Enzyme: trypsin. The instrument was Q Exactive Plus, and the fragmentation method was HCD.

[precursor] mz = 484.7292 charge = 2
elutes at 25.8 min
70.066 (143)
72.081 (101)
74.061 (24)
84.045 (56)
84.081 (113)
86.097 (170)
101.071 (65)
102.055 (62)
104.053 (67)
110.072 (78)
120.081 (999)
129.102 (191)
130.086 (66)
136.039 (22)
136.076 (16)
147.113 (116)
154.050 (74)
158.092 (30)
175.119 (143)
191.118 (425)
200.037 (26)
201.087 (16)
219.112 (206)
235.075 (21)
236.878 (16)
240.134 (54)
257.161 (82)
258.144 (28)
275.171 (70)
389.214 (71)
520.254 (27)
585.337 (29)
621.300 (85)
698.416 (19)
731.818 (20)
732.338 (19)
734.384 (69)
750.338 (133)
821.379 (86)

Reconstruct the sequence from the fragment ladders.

The neutral mass calculated from the precursor m/z 484.7292 and charge 2+ is 967.444 Da.

y ladder (C-terminus first), start = water + proton (19.018):
y1 147.113: +128.095 = K
y2 275.171: +128.058 = Q
y3 389.214: +114.043 = N
y4 520.254: +131.040 = M
y5 621.300: +101.046 = T
y6 750.338: +129.038 = E
y7 821.379: +71.041 = A
The gap from the last y ion to the whole peptide (MH+) is 147.07, which corresponds to F

The matched sequence, FAETMNQK, has a theoretical mass of 967.443 Da.

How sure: confident
Peak labels:
74.06  imm(T)
84.05  imm(E-H2O)
84.08  imm(K-NH3)
101.07  imm(Q)
102.06  imm(E)
104.05  imm(M)
120.08  imm(F)
129.10  y1-H2O
130.09  y1-NH3
147.11  y1
191.12  a2
201.09  int(AE)
219.11  b2
257.16  y2-H2O
258.14  y2-NH3
275.17  y2
389.21  y3
520.25  y4
621.30  y5
732.34  y6-H2O
750.34  y6
821.38  y7